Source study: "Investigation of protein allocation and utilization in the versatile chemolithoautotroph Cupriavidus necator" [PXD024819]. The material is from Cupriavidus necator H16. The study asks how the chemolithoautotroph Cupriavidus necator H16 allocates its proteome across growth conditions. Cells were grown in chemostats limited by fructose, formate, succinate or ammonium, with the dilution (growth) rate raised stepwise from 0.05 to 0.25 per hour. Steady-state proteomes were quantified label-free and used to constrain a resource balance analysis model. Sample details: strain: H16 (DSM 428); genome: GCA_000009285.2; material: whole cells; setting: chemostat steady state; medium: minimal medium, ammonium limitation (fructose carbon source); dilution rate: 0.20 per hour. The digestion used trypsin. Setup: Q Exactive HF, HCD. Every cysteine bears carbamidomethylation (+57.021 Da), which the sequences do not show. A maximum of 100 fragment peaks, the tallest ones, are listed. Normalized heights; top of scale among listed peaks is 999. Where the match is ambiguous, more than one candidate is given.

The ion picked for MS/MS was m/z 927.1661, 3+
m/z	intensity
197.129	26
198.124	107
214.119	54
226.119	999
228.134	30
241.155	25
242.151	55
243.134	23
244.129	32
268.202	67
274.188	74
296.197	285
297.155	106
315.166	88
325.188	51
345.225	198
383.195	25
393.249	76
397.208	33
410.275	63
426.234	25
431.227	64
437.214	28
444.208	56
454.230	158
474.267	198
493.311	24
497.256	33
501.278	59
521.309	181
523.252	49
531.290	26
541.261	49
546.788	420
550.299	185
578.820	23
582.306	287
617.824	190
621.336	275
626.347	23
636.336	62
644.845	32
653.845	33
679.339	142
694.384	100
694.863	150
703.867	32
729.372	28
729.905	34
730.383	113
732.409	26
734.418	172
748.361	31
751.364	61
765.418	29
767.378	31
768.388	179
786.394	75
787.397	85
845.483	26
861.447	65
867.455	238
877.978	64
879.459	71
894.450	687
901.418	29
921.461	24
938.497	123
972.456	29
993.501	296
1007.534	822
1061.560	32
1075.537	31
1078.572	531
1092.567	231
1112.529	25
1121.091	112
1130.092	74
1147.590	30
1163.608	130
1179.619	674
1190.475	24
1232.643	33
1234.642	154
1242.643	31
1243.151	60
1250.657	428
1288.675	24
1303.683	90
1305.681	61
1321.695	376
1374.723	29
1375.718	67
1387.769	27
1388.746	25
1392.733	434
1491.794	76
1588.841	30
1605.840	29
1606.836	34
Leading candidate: (+26.02)-VGIPQPGGLESLNVAAATAICLFEAVR (likely)
What each peak is: 198.124: PQ-CO internal, 214.119: NV internal, 226.119: PQ internal, 228.134: LN internal, 242.151: VAA internal, 243.134: LE internal, 244.129: AAT internal, 268.202: a3, 274.188: y2, 296.197: b3, 297.155: SLN-H2O internal, 315.166: SLN internal, 325.188: PGGL internal, 345.225: y3, 393.249: b4, 437.214: PQPGG internal, 444.208: ESLN internal, 454.230: PGGLE internal, 474.267: y4, 493.311: a5, 521.309: b5, 541.261: PGGLES internal, 550.299: PQPGGL internal, 621.336: y5, 732.409: b8, 734.418: y6, 845.483: b9, 894.450: y7, 1007.534: y8, 1061.560: b11, 1078.572: y9, 1121.091: y22-H2O^2+, 1130.092: y22^2+, 1179.619: y10, 1232.643: y11-H2O, 1242.643: y24^2+, 1243.151: y24^2+ iso1, 1250.657: y11, 1303.683: y12-H2O, 1321.695: y12, 1374.723: y13-H2O, 1387.769: b14, 1392.733: y13, 1491.794: y14, 1605.840: y15, 1606.836: y15 iso1